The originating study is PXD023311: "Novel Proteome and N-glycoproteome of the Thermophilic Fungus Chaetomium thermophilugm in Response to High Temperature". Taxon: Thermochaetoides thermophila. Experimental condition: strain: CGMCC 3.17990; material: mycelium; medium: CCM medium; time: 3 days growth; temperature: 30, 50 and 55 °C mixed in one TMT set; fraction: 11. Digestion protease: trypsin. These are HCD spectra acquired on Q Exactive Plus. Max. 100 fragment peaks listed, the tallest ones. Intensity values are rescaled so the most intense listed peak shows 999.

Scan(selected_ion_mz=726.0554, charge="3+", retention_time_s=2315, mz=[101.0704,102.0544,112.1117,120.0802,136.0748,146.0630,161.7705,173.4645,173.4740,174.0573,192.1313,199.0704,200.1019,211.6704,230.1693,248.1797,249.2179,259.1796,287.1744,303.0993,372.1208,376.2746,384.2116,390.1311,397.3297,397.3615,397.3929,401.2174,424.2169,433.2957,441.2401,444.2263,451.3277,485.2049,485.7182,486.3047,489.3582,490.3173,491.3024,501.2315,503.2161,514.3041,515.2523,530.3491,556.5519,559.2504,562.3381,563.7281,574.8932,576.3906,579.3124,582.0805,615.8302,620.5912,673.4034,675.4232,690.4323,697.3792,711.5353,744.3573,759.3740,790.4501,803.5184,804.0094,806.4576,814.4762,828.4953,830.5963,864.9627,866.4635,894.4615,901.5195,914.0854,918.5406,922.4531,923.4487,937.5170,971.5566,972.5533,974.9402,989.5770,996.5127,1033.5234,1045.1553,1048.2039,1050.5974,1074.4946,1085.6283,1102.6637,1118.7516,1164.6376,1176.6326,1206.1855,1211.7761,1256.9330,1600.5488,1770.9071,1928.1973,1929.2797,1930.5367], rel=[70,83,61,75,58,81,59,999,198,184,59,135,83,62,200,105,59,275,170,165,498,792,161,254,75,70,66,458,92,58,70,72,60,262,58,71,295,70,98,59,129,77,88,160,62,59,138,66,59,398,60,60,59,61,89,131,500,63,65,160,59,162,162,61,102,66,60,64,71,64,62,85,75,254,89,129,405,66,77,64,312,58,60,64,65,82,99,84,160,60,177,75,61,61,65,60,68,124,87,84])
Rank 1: [Acetyl]-MESIQLAQMLADLNSLK[TMT6plex]
Confidence: near certain
Other candidates: none
Mods: acetylation on the N-terminus and a TMT 6/10/11-plex tag on K17; Chemical formula: C91[13C]4H163N22[15N]O30S2; Matched intensity: 41%; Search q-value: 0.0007; From protein: Uncharacterized protein (CTHT_0056670, G0SCB9); Residues: 1-17
Peaks accounted for: 376.2746 [y1+] | 690.4323 [y4+] | 372.1208 [b3-H2O+] | 576.3906 [y3+] | 989.5770 [y7+] | 489.3582 [y2+] | 485.2049 [b4-H2O+] | 390.1311 [b3+] | 918.5406 [y6+] | 230.1693 [whole tag] | 174.0573 [b1+] | 303.0993 [b2+] | 803.5184 [y5+] | 744.3573 [b6+] | 1102.6637 [y8+] | 503.2161 [b4+] | 1074.4946 [b9+] | 673.4034 [y4-NH3+] | 901.5195 [y6-NH3+] | 1085.6283 [y8-NH3+] | 200.1019 [int(AQ)] | 102.0544 [imm. E] | 146.0630 [a1+] | 972.5533 [y7-NH3+] | 444.2263 [int(LAQM)] | 101.0704 [imm. Q]